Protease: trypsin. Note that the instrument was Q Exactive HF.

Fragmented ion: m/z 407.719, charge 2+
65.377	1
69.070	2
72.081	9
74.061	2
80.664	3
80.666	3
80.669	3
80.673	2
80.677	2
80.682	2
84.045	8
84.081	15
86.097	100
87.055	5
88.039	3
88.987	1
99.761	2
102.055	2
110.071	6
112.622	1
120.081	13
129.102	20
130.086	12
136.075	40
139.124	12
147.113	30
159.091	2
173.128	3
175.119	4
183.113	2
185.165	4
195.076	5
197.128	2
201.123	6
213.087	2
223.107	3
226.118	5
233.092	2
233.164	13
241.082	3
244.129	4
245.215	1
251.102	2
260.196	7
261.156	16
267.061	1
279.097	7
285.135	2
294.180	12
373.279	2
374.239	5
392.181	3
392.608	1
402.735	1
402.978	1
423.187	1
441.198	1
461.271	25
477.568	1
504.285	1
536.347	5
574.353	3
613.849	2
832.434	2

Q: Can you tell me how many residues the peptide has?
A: Its length is 7 residues.

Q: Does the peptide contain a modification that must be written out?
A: Yes. Modification list: cyclisation to pyroglutamate on the N-terminus.

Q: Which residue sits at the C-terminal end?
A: The residue is lysine (K).

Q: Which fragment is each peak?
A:
147.113	y1 +K
261.156	y2 +N
374.239	y3 +L
461.271	y4 +S
574.353	y5 +I
241.082	b2 +[-17.0265]-QE
441.198	b4 +IS
129.102	y1-H2O
130.086	y1-NH3
244.129	y2-NH3
423.187	b4-H2O
84.045	a1
213.087	a2
173.128	internal IS-CO
183.113	internal IS-H2O
201.123	internal IS
84.081	immonium K-NH3
86.097	immonium L/I
87.055	immonium N
102.055	immonium E

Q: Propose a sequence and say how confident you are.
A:
#1 [-17.0265]-QEISLNK (0.99)

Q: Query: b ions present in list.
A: b2 and b4.

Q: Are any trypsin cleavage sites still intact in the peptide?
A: No site was missed.

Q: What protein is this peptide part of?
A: Large ribosomal subunit protein eL14 (Q15ER7), residues 49 to 55.